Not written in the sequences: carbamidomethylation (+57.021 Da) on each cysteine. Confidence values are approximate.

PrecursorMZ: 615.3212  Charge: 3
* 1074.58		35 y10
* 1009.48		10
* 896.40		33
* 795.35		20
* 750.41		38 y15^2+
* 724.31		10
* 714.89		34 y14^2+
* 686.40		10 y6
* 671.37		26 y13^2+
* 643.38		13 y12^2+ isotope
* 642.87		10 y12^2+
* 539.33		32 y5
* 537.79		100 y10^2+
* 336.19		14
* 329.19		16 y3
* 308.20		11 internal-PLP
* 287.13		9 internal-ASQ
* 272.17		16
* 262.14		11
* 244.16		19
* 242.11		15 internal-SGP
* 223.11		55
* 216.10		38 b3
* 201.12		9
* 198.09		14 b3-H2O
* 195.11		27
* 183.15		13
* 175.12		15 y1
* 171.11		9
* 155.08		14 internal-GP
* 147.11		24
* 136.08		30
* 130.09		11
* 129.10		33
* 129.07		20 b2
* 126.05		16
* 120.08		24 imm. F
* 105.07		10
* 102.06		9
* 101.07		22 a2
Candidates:
1) GASQASGPLPGPHFPLPGR at M+1 (medium)
2) GASQ(deam)ASGPLPGPHFPLPGR (very low)
Either deamidation, or the instrument picked a heavier isotope.
From protein: Thyroid receptor-interacting protein 6 (TRIP6, Q15654); Protein positions: 187-205; Neutral mass: 1842.942 Da (M+1 peak)

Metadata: The sample was taken from Homo sapiens. Conditions of this sample: material: cell line; strain: PEO4. The proteins underwent trypsin digestion. Dissociation method: HCD.